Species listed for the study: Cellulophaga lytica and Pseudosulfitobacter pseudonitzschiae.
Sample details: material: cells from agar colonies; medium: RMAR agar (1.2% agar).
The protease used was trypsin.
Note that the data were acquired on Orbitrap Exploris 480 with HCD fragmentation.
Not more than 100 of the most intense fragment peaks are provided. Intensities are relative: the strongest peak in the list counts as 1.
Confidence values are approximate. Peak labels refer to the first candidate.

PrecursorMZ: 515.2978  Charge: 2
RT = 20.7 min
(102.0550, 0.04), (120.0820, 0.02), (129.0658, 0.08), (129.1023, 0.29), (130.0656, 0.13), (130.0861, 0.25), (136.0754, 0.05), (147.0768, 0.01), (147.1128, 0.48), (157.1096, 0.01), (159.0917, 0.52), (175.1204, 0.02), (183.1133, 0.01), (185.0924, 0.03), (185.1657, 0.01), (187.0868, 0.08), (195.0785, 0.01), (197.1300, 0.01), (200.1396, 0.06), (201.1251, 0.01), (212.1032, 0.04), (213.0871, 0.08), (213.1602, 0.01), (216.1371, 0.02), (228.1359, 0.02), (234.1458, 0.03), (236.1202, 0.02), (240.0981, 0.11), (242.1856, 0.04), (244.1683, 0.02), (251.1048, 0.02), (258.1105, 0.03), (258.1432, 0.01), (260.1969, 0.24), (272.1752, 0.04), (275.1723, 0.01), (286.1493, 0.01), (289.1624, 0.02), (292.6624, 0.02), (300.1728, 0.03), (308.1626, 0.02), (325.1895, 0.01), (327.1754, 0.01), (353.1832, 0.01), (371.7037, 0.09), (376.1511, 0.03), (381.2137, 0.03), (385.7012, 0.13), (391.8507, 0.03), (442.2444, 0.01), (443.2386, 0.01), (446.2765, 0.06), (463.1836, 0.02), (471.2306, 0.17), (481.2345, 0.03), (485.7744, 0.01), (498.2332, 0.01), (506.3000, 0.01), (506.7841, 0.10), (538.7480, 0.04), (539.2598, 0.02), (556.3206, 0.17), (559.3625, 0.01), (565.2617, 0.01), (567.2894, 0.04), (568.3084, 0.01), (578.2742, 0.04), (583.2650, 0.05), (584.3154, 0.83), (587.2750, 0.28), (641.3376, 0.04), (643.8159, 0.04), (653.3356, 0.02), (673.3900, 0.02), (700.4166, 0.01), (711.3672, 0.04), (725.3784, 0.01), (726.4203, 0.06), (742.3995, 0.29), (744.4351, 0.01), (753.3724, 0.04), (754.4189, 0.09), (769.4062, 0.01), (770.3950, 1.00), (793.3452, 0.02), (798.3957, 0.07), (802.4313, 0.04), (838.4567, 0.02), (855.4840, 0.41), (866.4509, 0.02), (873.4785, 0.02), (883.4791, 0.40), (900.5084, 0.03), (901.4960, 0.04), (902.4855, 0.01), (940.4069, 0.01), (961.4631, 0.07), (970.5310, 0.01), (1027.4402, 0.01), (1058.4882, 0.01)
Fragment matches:
147.1128: y1+ +K
260.1969: y2+ +I
446.2765: y3+ +W
559.3625: y4+ +L
744.4351: y6+ +GQ
873.4785: y7+ +E
286.1493: b2+ +RE
471.2306: b4+ +GQ
236.1202: b4++
584.3154: b5+ +L
292.6624: b5++
770.3950: b6+ +W
385.7012: b6++
883.4791: b7+ +I
442.2444: b7++
129.1023: y1-H2O+
130.0861: y1-NH3+
242.1856: y2-H2O+
567.2894: b5-NH3+
753.3724: b6-NH3+
866.4509: b7-NH3+
443.2386: a4+
556.3206: a5+
742.3995: a6+
855.4840: a7+
506.7841: precursor-NH3++
272.1752: LW-CO internal
300.1728: LW internal
102.0550: imm(E)
159.0917: imm(W)
Sequences that fit:
* REGQLWIK, very strong, 99%
Modified residues: none
Precursor error: +4.2 ppm
Source protein: Large ribosomal subunit protein uL16 (rplP, F0REZ9)
Position in protein: 60-67
Measured neutral mass: 1028.581 Da
Order taken from the database: G3-Q4
Further peaks fit a co-eluting peptide: EQLPDYSKSDFSK, 3+, precursor 515.25. Ions: y2+ 234.1458, b2+ 258.1105, y3+ 381.2137, y6+ 711.3672, y7+ 798.3957, b8+ 961.4631